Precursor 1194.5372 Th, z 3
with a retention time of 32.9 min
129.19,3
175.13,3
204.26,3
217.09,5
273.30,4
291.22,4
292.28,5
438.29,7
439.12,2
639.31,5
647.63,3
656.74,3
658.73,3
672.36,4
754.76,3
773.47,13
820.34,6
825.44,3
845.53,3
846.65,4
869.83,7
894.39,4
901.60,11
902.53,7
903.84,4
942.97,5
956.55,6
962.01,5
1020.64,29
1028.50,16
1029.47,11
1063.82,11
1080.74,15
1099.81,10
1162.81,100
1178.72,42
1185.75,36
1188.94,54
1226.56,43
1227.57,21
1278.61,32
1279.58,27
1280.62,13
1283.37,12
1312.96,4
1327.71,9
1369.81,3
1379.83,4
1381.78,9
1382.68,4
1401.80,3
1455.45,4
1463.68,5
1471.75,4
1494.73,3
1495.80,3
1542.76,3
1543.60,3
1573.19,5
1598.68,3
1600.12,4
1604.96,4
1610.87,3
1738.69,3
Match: SEESSHYSTEKESEKTAESQTPTPSATSFFSGK
Probability correct: 99%
Mods: none | Molecular formula: C151H229N39O62 | Monoisotopic mass: 3580.5965 Da | Error: -1.9 ppm | Matched intensity: 51% | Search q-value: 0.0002 | Taxon: Homo sapiens | Measured neutral mass: 3580.590 Da
Fragment matches: precursor-H2O+++ (1188.94), y(12) (1226.56), b(21)++ (1178.72), y(24)-H2O++ (1278.61), b(18)++ (1020.64), y(12) isotope (1227.57), y(10) (1028.50), y(7) (773.47), b(19)++ (1063.82), y(10) isotope (1029.47), y(13) (1327.71), y(26)++ (1381.78), b(15)++ (869.83), y(4) (438.29), b(7) (820.34), b(29)++ (1573.19), b(2) (217.09), b(6)-H2O (639.31), y(6) (672.36), y(3) (291.22), y(15) isotope (1543.60), y(1)-H2O (129.19), y(2) (204.26), b(25)++ (1369.81), b(15) (1738.69), y(15) (1542.76), y(4) isotope (439.12)

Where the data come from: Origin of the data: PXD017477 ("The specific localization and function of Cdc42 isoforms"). Species of origin: Homo sapiens. Experimental condition: strain: HEK; material: cell lysate; extract: GFP-Trap immunoprecipitation, on-bead trypsin/LysC digest; time: 2 days after transfection. For digestion, trypsin was used. For these measurements the instrument was Orbitrap Fusion and fragmentation was done by HCD. Fragments were measured at unit resolution, so match them within 0.5 m/z.